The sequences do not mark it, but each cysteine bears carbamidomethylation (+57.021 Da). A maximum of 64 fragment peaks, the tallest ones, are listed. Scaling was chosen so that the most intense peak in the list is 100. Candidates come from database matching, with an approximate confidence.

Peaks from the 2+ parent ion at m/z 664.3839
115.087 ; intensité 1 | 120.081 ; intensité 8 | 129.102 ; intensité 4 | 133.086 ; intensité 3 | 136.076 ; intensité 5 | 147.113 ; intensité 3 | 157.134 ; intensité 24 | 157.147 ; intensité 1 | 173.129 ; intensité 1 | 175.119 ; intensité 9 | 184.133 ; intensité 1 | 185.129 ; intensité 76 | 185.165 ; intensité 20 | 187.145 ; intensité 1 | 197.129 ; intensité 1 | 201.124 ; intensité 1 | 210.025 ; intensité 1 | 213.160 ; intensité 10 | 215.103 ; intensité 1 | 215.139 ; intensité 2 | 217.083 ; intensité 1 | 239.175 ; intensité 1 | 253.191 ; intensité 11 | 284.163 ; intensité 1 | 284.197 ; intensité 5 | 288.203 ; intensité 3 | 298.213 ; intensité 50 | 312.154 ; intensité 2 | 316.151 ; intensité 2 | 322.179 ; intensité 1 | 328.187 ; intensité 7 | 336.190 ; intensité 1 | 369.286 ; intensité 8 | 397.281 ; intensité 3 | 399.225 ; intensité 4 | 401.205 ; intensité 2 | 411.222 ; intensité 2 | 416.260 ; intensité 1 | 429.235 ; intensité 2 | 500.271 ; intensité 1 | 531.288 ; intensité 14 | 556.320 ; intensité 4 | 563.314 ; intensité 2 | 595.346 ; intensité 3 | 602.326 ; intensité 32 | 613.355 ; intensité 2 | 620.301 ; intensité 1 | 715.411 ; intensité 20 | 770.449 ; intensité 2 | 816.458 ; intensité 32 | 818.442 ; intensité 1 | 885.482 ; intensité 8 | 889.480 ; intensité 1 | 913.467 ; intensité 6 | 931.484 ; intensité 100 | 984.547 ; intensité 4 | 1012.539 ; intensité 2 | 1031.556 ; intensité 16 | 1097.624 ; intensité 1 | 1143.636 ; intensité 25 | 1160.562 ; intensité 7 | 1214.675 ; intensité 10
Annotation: 175.12 y1, 288.20 y2, 416.26 y3, 531.29 y4, 602.33 y5, 715.41 y6, 816.46 y7, 931.48 y8, 1143.64 y10, 1214.68 y11, 185.13 b2, 298.21 b3, 397.28 b4, 613.36 b6, 913.47 y8-H2O, 1012.54 y9-H2O, 563.31 y10-H2O++, 595.35 b6-H2O, 157.13 a2, 369.29 a4, 185.17 int(LV-CO), 187.15 int(TL-CO), 197.13 int(TL-H2O), 213.16 int(LV), 215.10 int(VD), 215.14 int(TL), 217.08 int(DT), 284.20 int(ALV), 316.15 int(VDT), 328.19 int(LVD), 399.23 int(ALVD), 401.21 int(DTLA), 429.24 int(LVDT)
Ranking:
- IALVDTLAS[+27.9949]QIR	0.90
PTMs: formylation on S9
Precursor error: +1.9 ppm
Share of listed intensity explained: 83%
Bonds covered: 11 of 11
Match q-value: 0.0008
Neutral mass: 1326.753 Da

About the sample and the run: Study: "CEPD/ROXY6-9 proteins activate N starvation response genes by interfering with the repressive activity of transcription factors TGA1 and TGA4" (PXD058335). The analysed material came from Arabidopsis thaliana. Sample details: strain: Col-0; material: root; treatment: biotin 150 µM, 1 h; extract: streptavidin pull-down of biotinylated proteins. Peptides were produced with trypsin as the protease. Tandem mass spectra were obtained on Q Exactive HF. These are deconvoluted peaks, so an ion of higher charge, the precursor included, can appear at its 1+ m/z.